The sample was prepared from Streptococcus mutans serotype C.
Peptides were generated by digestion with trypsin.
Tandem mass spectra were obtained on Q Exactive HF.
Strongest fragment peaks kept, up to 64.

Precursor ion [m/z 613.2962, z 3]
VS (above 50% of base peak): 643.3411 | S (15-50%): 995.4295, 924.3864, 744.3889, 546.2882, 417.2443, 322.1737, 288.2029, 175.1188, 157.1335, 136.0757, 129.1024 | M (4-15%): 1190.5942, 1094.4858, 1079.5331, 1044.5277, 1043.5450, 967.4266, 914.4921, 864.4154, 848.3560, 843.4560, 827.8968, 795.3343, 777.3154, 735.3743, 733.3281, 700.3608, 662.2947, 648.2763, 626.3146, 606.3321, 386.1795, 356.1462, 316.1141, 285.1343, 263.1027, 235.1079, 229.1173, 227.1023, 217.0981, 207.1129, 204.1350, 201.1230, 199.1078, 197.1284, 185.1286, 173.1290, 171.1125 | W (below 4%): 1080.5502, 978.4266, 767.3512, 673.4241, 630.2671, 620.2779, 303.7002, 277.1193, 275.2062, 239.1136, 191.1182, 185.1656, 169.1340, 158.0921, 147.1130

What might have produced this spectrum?
1. FDFTHFEAVTPEELR (prob. 99%)

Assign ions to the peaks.
643.3411 -> y5+ | 322.1737 -> y5++ | 744.3889 -> y6+ | 995.4295 -> b8+ | 546.2882 -> y4+ | 288.2029 -> y2+ | 417.2443 -> y3+ | 175.1188 -> y1+ | 924.3864 -> b7+ | 235.1079 -> a2+ | 648.2763 -> b5+ | 386.1795 -> int FTH | 1190.5942 -> y10+ | 1043.5450 -> y9+ | 227.1023 -> int PE | 356.1462 -> int PEE | 263.1027 -> b2+ | 199.1078 -> int TP | 1094.4858 -> b9+ | 285.1343 -> int HF | 914.4921 -> y8+ | 171.1125 -> int AV | 201.1230 -> int VT | 843.4560 -> y7+ | 626.3146 -> y5-NH3+ | 967.4266 -> a8+ | 173.1290 -> int VT-CO | 620.2779 -> a5+ | 239.1136 -> int TH | 158.0921 -> y1-NH3+ | 277.1193 -> int FE | 630.2671 -> b5-H2O+

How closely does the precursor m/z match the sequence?
The expected m/z is 613.2967, making the error -0.8 ppm.